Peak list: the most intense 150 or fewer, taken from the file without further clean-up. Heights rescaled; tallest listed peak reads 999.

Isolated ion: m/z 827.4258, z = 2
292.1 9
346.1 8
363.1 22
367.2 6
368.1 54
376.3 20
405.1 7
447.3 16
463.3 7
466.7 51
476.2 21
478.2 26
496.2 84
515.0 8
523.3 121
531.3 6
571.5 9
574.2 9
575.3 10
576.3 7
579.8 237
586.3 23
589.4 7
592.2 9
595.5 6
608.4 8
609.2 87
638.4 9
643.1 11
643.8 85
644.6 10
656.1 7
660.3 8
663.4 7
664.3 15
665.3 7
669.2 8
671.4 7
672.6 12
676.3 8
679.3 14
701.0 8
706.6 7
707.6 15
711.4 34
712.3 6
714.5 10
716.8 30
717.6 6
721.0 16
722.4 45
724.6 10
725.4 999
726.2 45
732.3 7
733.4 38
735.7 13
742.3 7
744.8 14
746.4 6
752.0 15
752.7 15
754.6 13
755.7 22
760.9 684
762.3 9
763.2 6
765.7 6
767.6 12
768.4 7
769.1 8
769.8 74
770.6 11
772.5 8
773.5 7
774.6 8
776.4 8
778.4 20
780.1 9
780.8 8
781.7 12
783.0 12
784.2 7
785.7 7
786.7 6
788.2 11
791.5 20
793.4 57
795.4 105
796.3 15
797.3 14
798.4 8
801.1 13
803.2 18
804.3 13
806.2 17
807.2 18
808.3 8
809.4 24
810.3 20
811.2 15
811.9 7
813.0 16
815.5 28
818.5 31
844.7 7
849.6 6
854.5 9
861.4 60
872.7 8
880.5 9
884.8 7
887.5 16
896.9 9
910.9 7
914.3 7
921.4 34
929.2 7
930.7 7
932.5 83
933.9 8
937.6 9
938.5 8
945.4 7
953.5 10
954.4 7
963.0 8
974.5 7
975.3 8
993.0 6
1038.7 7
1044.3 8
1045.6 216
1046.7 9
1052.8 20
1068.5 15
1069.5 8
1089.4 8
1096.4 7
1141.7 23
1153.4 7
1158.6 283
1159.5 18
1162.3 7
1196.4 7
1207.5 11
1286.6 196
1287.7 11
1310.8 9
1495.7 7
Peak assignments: 1158.6 [b8], 1045.6 [b7], 1286.6 [b9], 609.2 [y5], 496.2 [y4], 932.5 [b6], 861.4 [b5], 793.4 [y7], 368.1 [y3], 722.4 [y6], 733.4 [b4], 921.4 [y8], 818.5 [parent-H2O^2], 478.2 [y4-H2O], 1141.7 [b8-NH3], 586.3 [b3], 1159.5 [b8+i], 1287.7 [b9+i], 1046.7 [b7+i]
Proposed peptides:
#1 [+229.1629]-NNQFQALLQYAD: very strong
Chemical formula: C71[13C]4H113N18[15N]O23; Monoisotopic mass: 1652.8361 Da; Precursor error: +0.6 ppm; Intensity explained: 27%; Bonds covered: 7 of 11; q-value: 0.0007

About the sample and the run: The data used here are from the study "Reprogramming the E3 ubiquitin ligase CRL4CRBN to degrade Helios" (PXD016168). Sample species: Homo sapiens. Sample conditions: run type: fraction series; strain: Jurkat; material: cells; health: T-cell acute lymphoblastic leukemia cell line; time: 4 hours; tmt channels: vehicle (DMSO) x3, ALV1 1 µM, ALV2 1 µM; fraction: 6. Proteolysis was carried out with trypsin. Spectra were recorded on Orbitrap Fusion Lumos using CID fragmentation. The fragment scans are low resolution (about ±0.5 m/z).